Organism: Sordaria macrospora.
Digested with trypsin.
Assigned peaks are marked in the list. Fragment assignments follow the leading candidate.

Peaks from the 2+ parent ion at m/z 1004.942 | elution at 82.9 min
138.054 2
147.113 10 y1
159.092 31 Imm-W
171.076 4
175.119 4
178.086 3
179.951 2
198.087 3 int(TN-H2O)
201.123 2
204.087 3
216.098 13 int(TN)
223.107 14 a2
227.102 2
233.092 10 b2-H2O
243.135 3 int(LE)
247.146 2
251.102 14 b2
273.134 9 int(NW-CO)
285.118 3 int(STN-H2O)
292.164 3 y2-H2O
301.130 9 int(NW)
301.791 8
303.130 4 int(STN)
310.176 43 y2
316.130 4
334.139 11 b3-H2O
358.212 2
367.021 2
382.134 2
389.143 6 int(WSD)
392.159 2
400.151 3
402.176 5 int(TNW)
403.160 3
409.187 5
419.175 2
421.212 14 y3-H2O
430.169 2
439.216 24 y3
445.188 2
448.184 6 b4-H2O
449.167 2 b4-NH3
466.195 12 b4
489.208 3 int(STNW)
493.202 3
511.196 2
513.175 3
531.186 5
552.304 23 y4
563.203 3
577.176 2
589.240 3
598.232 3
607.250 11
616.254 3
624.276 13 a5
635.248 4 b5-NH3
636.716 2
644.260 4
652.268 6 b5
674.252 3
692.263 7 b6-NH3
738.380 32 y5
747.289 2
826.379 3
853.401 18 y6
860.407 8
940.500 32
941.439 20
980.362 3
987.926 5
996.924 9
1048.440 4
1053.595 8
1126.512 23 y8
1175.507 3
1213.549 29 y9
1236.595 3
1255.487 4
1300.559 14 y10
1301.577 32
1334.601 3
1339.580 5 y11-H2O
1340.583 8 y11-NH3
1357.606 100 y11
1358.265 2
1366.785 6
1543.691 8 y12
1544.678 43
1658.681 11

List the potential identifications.
YSTNWGSSWSDWLEYK [99%]

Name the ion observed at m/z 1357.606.
m/z 1357.606 is assigned as y11, that is, the last 11 residues (GSSWSDWLEYK), charge 1+.